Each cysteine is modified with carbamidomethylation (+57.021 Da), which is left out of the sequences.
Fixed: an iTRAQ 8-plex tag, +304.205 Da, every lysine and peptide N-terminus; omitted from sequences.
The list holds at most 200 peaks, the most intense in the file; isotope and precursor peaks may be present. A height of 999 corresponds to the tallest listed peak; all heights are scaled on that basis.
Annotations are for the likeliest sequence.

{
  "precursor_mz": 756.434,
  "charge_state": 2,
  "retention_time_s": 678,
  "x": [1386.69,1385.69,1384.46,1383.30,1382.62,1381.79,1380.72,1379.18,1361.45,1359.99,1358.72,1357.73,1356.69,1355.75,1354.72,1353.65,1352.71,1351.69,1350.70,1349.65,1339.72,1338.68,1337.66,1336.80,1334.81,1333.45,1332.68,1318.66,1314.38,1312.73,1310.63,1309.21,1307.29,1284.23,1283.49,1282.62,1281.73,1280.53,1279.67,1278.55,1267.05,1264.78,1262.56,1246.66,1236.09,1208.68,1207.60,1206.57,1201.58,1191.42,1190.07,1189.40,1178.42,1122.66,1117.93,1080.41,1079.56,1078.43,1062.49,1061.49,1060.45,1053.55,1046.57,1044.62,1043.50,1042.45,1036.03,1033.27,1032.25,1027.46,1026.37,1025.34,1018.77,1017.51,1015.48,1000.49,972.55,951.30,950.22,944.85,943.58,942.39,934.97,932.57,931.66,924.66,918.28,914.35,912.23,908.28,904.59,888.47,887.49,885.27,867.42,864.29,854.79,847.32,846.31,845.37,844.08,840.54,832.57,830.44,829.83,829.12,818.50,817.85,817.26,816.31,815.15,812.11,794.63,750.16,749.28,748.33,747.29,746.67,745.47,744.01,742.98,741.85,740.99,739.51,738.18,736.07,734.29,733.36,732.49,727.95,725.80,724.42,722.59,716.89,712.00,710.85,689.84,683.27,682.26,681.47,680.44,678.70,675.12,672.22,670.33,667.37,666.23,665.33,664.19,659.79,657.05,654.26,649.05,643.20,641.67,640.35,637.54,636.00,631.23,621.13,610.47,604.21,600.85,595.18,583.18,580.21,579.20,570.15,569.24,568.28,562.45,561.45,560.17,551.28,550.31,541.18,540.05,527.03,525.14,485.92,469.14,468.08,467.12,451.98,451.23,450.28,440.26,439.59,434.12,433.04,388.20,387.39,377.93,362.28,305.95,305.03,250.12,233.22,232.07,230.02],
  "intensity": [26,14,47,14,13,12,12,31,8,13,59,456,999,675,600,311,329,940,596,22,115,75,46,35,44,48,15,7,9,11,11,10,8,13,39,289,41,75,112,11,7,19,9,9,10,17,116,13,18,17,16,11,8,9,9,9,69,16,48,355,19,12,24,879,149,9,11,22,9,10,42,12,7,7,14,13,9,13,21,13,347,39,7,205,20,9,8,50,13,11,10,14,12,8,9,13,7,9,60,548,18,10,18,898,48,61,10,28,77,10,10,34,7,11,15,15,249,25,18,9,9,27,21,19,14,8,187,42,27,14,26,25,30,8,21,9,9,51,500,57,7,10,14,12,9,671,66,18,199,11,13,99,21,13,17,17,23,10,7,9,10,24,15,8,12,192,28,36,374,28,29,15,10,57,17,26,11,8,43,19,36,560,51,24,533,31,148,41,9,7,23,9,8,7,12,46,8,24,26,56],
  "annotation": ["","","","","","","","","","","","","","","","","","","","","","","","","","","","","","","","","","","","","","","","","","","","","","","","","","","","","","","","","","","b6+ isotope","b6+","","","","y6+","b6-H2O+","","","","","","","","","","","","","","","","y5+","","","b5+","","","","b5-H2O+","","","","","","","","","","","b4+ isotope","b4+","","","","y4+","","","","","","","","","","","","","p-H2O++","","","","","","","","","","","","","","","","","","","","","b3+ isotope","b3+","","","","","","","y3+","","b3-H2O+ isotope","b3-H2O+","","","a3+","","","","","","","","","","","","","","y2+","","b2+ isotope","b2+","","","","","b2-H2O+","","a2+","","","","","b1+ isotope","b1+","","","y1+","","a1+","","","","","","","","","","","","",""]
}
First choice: YTIYSEK (near certain, 99%)
Modifications: only the fixed ones; Backbone bonds with an ion: 6 of 6; Source protein: Leucine--tRNA ligase, cytoplasmic (CDC60, P26637); Organism: Saccharomyces cerevisiae; Precursor neutral mass: 1510.853 Da

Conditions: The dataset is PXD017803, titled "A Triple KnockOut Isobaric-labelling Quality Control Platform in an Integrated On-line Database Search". The sample was obtained from Saccharomyces cerevisiae. Protein digestion was performed with trypsin. Peptides were fragmented with CID. Expect fragment mass errors of up to 0.5 m/z.